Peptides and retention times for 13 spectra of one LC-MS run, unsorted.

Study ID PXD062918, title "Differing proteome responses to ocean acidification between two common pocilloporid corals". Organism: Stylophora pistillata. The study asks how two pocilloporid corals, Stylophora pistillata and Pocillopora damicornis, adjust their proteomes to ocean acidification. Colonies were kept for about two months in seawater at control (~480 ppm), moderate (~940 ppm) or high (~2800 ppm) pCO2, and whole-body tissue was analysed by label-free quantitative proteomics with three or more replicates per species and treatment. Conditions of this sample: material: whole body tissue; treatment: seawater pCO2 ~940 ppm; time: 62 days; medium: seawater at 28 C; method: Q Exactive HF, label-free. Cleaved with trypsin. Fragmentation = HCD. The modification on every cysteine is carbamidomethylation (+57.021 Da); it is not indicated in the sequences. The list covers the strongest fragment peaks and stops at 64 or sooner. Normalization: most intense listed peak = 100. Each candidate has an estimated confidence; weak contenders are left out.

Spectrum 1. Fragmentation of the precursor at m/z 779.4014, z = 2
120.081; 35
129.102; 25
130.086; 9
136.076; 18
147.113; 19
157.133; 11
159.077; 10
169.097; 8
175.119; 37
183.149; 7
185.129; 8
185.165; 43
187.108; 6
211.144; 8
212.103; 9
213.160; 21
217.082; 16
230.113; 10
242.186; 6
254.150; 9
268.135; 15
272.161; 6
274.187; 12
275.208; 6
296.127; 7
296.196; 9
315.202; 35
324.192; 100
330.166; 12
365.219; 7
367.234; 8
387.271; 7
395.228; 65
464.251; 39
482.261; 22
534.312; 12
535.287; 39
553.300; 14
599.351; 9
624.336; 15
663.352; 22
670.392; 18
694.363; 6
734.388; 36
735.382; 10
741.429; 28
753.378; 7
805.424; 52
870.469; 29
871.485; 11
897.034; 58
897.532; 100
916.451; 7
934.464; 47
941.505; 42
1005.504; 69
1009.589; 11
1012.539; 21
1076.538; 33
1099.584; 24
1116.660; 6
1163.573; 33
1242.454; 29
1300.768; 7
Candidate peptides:
#1 [Gln->pyro-Glu]-QVLASAAEAAEM[Oxidation]IVR: 99%
Identified fragments:
* 175.119 = y1
* 274.187 = y2
* 387.271 = y3
* 534.312 = y4
* 663.352 = y5
* 734.388 = y6
* 805.424 = y7
* 934.464 = y8
* 1005.504 = y9
* 1076.538 = y10
* 1163.573 = y11
* 324.192 = b3
* 395.228 = b4
* 482.261 = b5
* 553.300 = b6
* 624.336 = b7
* 753.378 = b8
* 599.351 = y5-CH4SO
* 670.392 = y6-CH4SO
* 741.429 = y7-CH4SO
* 870.469 = y8-CH4SO
* 916.451 = y8-H2O
* 941.505 = y9-CH4SO
* 1012.539 = y10-CH4SO
* 464.251 = b5-H2O
* 535.287 = b6-H2O
* 296.196 = a3
* 367.234 = a4
* 157.133 = int(LA-CO)
* 159.077 = int(AS)
* 185.129 = int(LA)
* 185.165 = int(VL-CO)
* 212.103 = int(ASA-H2O)
* 213.160 = int(VL)
* 230.113 = int(ASA)
* 254.150 = int(LAS-H2O)
* 272.161 = int(LAS)
RT (min): 72.7

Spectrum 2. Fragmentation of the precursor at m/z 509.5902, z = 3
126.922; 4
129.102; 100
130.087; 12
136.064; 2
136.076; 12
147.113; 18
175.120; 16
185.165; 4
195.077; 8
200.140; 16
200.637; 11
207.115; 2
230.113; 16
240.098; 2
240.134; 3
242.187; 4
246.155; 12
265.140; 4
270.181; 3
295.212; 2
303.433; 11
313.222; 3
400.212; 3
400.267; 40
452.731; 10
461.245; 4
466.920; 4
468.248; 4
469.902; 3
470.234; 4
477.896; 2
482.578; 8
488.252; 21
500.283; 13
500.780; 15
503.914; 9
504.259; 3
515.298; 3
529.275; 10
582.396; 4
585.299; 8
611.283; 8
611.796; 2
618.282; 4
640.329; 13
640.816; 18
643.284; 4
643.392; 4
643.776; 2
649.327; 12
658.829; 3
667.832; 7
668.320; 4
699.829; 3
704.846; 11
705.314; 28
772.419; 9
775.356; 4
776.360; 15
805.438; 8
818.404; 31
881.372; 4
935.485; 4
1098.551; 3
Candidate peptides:
#1 TQQAYYEKDPKR: 99%
Identified fragments:
* 175.120 = y1
* 400.267 = y3
* 200.637 = y3(2+)
* 515.298 = y4
* 643.392 = y5
* 772.419 = y6
* 935.485 = y7
* 468.248 = y7(2+)
* 1098.551 = y8
* 585.299 = y9(2+)
* 649.327 = y10(2+)
* 230.113 = b2
* 640.329 = y10-H2O(2+)
* 640.816 = y10-NH3(2+)
* 704.846 = y11-NH3(2+)
* 667.832 = b11-H2O(2+)
* 668.320 = b11-NH3(2+)
* 503.914 = p-NH3(3+)
* 136.076 = Y immonium
RT (min): 2.3

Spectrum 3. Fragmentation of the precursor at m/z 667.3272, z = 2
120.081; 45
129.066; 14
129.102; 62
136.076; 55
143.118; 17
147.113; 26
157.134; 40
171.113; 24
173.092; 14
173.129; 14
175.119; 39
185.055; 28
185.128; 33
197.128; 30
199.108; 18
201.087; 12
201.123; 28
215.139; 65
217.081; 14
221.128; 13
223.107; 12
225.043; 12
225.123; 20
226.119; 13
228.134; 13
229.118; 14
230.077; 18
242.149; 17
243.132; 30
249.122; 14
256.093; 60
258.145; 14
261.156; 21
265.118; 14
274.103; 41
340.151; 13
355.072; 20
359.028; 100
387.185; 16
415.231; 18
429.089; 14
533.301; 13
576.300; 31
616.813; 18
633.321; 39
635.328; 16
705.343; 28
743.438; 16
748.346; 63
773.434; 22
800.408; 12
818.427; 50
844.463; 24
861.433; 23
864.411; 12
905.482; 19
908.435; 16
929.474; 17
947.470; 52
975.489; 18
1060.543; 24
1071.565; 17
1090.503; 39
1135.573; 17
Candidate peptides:
#1 DSALELESEVNK: 99%
Identified fragments:
* 147.113 = y1
* 261.156 = y2
* 576.300 = y5
* 705.343 = y6
* 818.427 = y7
* 947.470 = y8
* 274.103 = b3
* 387.185 = b4
* 129.102 = y1-H2O
* 185.055 = b2-H2O
* 256.093 = b3-H2O
RT (min): 33.5

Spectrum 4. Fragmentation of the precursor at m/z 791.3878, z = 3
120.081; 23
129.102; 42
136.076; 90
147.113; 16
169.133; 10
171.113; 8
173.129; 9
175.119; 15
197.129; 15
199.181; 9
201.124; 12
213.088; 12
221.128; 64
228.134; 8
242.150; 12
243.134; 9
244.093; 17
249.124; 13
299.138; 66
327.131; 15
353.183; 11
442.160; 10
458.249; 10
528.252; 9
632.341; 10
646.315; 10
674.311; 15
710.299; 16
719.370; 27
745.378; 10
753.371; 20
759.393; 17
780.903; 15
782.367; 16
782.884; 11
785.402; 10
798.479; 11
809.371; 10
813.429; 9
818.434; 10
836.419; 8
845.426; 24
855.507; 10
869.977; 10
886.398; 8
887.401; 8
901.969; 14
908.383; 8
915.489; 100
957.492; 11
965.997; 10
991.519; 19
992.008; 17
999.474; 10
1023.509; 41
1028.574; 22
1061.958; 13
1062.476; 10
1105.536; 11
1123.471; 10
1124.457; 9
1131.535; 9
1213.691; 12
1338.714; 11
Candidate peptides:
#1 YYDQLEAM[Oxidation]EGKLPVSESQIR: 99%
Identified fragments:
* 175.119 = y1
* 632.341 = y5
* 719.370 = y6
* 818.434 = y7
* 915.489 = y8
* 458.249 = y8(2+)
* 1028.574 = y9
* 1213.691 = y11
* 745.378 = y13(2+)
* 780.903 = y14(2+)
* 845.426 = y15(2+)
* 901.969 = y16(2+)
* 965.997 = y17(2+)
* 1023.509 = y18(2+)
* 327.131 = b2
* 442.160 = b3
* 813.429 = y15-CH4SO(2+)
* 836.419 = y15-H2O(2+)
* 957.492 = y17-NH3(2+)
* 299.138 = a2
* 169.133 = int(PV-CO)
* 197.129 = int(PV)
* 242.150 = int(QL)
* 243.134 = int(LE)
* 244.093 = int(DQ)
* 136.076 = Y immonium
RT (min): 49.2

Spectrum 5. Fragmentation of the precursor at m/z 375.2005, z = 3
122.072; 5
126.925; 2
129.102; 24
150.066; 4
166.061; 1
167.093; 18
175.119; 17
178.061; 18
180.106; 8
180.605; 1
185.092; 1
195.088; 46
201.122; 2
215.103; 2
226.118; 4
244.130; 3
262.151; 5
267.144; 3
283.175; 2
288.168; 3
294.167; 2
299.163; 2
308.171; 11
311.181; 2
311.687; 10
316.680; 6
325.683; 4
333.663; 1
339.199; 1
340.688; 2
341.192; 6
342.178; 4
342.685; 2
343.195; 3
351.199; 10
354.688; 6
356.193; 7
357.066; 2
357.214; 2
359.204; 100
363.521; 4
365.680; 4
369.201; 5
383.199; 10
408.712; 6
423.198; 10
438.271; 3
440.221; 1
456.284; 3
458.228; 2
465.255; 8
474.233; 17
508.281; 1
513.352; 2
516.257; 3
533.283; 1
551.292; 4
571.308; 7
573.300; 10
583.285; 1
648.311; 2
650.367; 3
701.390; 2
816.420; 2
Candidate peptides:
#1 GHLDKVDPSR: 99%
Identified fragments:
* 175.119 = y1
* 262.151 = y2
* 359.204 = y3
* 180.106 = y3(2+)
* 474.233 = y4
* 573.300 = y5
* 701.390 = y6
* 351.199 = y6(2+)
* 816.420 = y7
* 408.712 = y7(2+)
* 465.255 = y8(2+)
* 356.193 = y9(3+)
* 195.088 = b2
* 308.171 = b3
* 423.198 = b4
* 551.292 = b5
* 650.367 = b6
* 325.683 = b6(2+)
* 383.199 = b7(2+)
* 341.192 = y3-H2O
* 342.178 = y3-NH3
* 342.685 = y6-NH3(2+)
* 533.283 = b5-H2O
* 267.144 = b5-H2O(2+)
* 316.680 = b6-H2O(2+)
* 167.093 = a2
* 369.201 = p-H2O(3+)
* 185.092 = int(PS)
* 215.103 = int(VD)
* 244.130 = int(DK)
* 343.195 = int(DKV)
* 357.214 = int(LDK)
* 456.284 = int(LDKV)
RT (min): 3.4

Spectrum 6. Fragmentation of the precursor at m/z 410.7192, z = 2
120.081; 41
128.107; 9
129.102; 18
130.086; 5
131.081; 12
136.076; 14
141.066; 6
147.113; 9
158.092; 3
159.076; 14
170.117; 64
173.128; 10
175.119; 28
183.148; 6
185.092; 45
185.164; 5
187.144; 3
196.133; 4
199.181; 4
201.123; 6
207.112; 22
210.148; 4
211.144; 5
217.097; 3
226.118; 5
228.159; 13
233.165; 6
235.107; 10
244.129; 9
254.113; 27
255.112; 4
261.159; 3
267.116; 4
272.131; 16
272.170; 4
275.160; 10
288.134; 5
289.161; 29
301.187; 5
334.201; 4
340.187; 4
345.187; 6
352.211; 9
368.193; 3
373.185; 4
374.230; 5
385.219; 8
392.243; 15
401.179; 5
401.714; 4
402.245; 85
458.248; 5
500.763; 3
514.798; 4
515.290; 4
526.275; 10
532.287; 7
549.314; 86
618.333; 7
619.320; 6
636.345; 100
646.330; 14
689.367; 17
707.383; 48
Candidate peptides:
#1 [Acetyl]-AASFLNR: 99%
Identified fragments:
* 175.119 = y1
* 289.161 = y2
* 402.245 = y3
* 549.314 = y4
* 275.160 = y4(2+)
* 636.345 = y5
* 707.383 = y6
* 185.092 = b2
* 158.092 = y1-NH3
* 385.219 = y3-NH3
* 618.333 = y5-H2O
* 619.320 = y5-NH3
* 689.367 = y6-H2O
* 345.187 = y6-H2O(2+)
* 254.113 = b3-H2O
* 401.179 = b4-H2O
* 244.129 = a3
* 401.714 = p-H2O(2+)
* 131.081 = int(AS-CO)
* 141.066 = int(AS-H2O)
* 159.076 = int(AS)
* 207.112 = int(SF-CO)
* 217.097 = int(SF-H2O)
* 233.165 = int(FL-CO)
* 235.107 = int(SF)
* 261.159 = int(FL)
* 120.081 = F immonium
RT (min): 42.8

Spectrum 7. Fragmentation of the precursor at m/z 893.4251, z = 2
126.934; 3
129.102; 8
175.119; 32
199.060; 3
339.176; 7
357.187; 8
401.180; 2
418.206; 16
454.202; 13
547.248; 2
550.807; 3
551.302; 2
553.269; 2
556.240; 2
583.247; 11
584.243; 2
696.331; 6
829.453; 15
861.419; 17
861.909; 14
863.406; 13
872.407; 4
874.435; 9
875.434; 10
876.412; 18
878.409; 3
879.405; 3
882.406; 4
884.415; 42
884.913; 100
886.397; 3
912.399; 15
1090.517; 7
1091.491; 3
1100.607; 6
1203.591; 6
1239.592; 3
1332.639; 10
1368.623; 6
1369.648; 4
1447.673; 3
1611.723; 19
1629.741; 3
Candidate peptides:
#1 [Gln->pyro-Glu]-QARDEISEQAKENER: 99%
Identified fragments:
* 175.119 = y1
* 418.206 = y3
* 547.248 = y4
* 874.435 = y7
* 1090.517 = y9
* 1203.591 = y10
* 1332.639 = y11
* 1447.673 = y12
* 339.176 = b3
* 454.202 = b4
* 583.247 = b5
* 696.331 = b6
* 912.399 = b8
* 1239.592 = b11
* 1368.623 = b12
* 1611.723 = b14
* 401.180 = y3-NH3
* 884.415 = p-H2O(2+)
* 884.913 = p-NH3(2+)
* 875.434 = y7 isotope
RT (min): 9.4

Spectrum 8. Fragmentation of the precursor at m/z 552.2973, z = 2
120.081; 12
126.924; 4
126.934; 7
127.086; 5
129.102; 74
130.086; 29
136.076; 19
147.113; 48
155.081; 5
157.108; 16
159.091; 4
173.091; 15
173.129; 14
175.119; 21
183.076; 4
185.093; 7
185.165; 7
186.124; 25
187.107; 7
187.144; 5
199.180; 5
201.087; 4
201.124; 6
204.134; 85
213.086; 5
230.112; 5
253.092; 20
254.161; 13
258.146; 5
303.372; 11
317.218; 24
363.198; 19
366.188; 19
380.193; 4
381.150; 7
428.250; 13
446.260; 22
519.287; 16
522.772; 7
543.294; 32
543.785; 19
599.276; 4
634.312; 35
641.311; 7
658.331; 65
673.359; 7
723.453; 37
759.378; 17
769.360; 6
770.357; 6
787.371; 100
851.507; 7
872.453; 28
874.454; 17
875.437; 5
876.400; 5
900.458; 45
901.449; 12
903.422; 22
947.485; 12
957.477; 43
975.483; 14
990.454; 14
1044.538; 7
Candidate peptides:
#1 RPAAFDELGK: 99%
Identified fragments:
* 147.113 = y1
* 204.134 = y2
* 317.218 = y3
* 446.260 = y4
* 947.485 = y9
* 254.161 = b2
* 658.331 = b6
* 787.371 = b7
* 900.458 = b8
* 957.477 = b9
* 129.102 = y1-H2O
* 130.086 = y1-NH3
* 186.124 = y2-H2O
* 187.107 = y2-NH3
* 428.250 = y4-H2O
* 769.360 = b7-H2O
* 759.378 = a7
* 543.785 = p-NH3(2+)
* 120.081 = F immonium
RT (min): 17.3

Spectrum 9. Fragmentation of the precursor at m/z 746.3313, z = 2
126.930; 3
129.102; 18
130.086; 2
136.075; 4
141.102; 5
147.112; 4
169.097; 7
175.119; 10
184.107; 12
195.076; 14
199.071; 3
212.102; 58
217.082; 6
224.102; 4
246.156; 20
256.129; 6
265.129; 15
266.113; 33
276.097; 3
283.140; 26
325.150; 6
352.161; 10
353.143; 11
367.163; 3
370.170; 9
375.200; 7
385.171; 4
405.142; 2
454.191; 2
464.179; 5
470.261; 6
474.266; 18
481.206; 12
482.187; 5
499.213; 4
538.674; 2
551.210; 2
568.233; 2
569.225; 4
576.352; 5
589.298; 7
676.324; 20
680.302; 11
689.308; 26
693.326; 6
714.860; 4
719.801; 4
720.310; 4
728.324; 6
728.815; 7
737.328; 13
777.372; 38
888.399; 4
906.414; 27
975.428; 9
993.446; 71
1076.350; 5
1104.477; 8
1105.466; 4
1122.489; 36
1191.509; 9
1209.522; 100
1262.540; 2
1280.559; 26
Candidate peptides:
#1 NPASESETSDVEAR: 99%
Identified fragments:
* 175.119 = y1
* 246.156 = y2
* 375.200 = y3
* 474.266 = y4
* 589.298 = y5
* 676.324 = y6
* 777.372 = y7
* 906.414 = y8
* 993.446 = y9
* 1122.489 = y10
* 1209.522 = y11
* 1280.559 = y12
* 689.308 = y13(2+)
* 212.102 = b2
* 283.140 = b3
* 370.170 = b4
* 499.213 = b5
* 888.399 = y8-H2O
* 975.428 = y9-H2O
* 1104.477 = y10-H2O
* 1105.466 = y10-NH3
* 1191.509 = y11-H2O
* 1262.540 = y12-H2O
* 680.302 = y13-H2O(2+)
* 195.076 = b2-NH3
* 265.129 = b3-H2O
* 266.113 = b3-NH3
* 352.161 = b4-H2O
* 353.143 = b4-NH3
* 481.206 = b5-H2O
* 482.187 = b5-NH3
* 568.233 = b6-H2O
* 569.225 = b6-NH3
* 184.107 = a2
* 737.328 = p-H2O(2+)
* 141.102 = int(PA-CO)
* 169.097 = int(PA)
* 199.071 = int(SE-H2O)
* 217.082 = int(SE)
* 256.129 = int(PAS)
* 385.171 = int(PASE)
RT (min): 8.9

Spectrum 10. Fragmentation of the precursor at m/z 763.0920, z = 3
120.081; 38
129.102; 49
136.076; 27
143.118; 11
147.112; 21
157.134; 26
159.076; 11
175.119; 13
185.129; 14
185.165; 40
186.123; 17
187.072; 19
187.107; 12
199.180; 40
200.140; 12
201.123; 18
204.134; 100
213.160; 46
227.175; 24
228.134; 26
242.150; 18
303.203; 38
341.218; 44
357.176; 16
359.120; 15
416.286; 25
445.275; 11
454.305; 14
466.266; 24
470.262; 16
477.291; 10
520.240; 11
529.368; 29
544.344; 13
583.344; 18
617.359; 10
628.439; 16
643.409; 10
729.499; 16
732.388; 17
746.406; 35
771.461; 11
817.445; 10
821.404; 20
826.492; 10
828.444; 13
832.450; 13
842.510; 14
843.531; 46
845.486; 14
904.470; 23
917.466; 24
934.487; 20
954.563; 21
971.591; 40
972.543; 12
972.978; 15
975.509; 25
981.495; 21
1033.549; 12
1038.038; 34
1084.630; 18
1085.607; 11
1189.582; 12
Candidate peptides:
#1 IINLEYVGEGDIQNTVLLVGK: 99%
Identified fragments:
* 147.112 = y1
* 204.134 = y2
* 303.203 = y3
* 416.286 = y4
* 529.368 = y5
* 628.439 = y6
* 843.531 = y8
* 971.591 = y9
* 227.175 = b2
* 341.218 = b3
* 454.305 = b4
* 583.344 = b5
* 746.406 = b6
* 845.486 = b7
* 129.102 = y1-H2O
* 186.123 = y2-H2O
* 187.107 = y2-NH3
* 826.492 = y8-NH3
* 954.563 = y9-NH3
* 477.291 = y9-H2O(2+)
* 828.444 = b7-NH3
* 199.180 = a2
* 159.076 = int(GE-CO)
* 187.072 = int(GE)
* 200.140 = int(IN-CO)
* 201.123 = int(TV)
* 228.134 = int(IN)
* 242.150 = int(IQ)
* 357.176 = int(NLE)
* 359.120 = int(GEGD)
* 470.262 = int(INLE)
* 520.240 = int(NLEY)
* 136.076 = Y immonium
Apparently also in the isolation window: VLIQSDELAKDVASAESLLER (3+), giving y1 175.119, b2 213.160, y5 617.359, y7 817.445, y8 904.470, y9 975.509
RT (min): 70.9

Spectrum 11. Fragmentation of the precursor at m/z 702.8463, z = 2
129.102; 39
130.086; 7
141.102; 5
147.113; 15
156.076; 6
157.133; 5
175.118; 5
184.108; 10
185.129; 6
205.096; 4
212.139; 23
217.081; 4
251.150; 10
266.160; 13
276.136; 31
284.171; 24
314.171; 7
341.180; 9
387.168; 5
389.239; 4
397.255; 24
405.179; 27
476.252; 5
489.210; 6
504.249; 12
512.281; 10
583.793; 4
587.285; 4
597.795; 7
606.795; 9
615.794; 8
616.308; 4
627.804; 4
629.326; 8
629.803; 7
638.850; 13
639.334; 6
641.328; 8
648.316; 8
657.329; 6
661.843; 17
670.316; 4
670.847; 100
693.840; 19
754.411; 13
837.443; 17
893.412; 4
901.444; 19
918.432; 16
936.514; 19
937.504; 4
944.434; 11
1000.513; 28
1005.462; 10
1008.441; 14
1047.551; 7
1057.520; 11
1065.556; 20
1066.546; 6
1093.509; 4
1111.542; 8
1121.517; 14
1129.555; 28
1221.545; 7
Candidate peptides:
#1 M[Oxidation]KEVM[Oxidation]LEDLHK: 99%
Identified fragments:
* 147.113 = y1
* 284.171 = y2
* 397.255 = y3
* 512.281 = y4
* 641.328 = y5
* 754.411 = y6
* 901.444 = y7
* 1000.513 = y8
* 1129.555 = y9
* 629.326 = y10(2+)
* 276.136 = b2
* 405.179 = b3
* 504.249 = b4
* 893.412 = b7
* 1008.441 = b8
* 1121.517 = b9
* 629.803 = b10(2+)
* 129.102 = y1-H2O
* 130.086 = y1-NH3
* 266.160 = y2-H2O
* 837.443 = y7-CH4SO
* 936.514 = y8-CH4SO
* 1065.556 = y9-CH4SO
* 1111.542 = y9-H2O
* 212.139 = b2-CH4SO
* 341.180 = b3-CH4SO
* 387.168 = b3-H2O
* 587.285 = b5-CH4SO
* 944.434 = b8-CH4SO
* 1057.520 = b9-CH4SO
* 476.252 = a4
* 670.847 = p-CH4SO(2+)
* 693.840 = p-H2O(2+)
RT (min): 11.2

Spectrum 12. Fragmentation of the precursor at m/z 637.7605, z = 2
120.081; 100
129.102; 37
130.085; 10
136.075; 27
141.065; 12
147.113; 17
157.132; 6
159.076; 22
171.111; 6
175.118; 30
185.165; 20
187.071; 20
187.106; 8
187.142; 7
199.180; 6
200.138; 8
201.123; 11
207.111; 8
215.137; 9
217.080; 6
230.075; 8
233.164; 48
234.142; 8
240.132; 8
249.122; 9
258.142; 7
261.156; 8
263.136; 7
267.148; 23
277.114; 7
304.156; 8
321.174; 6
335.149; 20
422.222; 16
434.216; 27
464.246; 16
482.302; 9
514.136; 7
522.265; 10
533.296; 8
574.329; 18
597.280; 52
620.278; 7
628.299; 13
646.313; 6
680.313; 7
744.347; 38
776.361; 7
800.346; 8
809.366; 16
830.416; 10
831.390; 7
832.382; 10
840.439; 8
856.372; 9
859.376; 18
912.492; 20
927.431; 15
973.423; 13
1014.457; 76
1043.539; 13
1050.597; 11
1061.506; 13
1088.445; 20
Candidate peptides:
#1 GEDNDFYVCR: 99%
Identified fragments:
* 175.118 = y1
* 335.149 = y2
* 434.216 = y3
* 597.280 = y4
* 744.347 = y5
* 859.376 = y6
* 973.423 = y7
* 1088.445 = y8
* 187.071 = b2
* 514.136 = b5-NH3
* 159.076 = a2
* 120.081 = F immonium
* 136.075 = Y immonium
RT (min): 23.9

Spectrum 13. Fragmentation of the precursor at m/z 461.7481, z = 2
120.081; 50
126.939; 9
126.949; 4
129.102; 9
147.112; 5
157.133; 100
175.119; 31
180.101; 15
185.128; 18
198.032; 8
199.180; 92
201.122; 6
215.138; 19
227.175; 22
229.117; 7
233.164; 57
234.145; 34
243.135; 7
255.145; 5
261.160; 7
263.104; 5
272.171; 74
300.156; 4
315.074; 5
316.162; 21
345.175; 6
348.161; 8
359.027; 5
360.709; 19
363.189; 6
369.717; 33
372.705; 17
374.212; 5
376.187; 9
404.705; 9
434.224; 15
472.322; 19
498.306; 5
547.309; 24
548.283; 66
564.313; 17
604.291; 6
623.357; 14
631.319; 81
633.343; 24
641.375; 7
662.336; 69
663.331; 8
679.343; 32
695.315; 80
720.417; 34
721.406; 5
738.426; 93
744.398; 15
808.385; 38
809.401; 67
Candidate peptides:
#1 IFDLAESK: 99%
Identified fragments:
* 147.112 = y1
* 234.145 = y2
* 363.189 = y3
* 434.224 = y4
* 547.309 = y5
* 662.336 = y6
* 809.401 = y7
* 261.160 = b2
* 376.187 = b3
* 129.102 = y1-H2O
* 345.175 = y3-H2O
* 233.164 = a2
* 300.156 = int(DLA)
* 120.081 = F immonium
RT (min): 31.2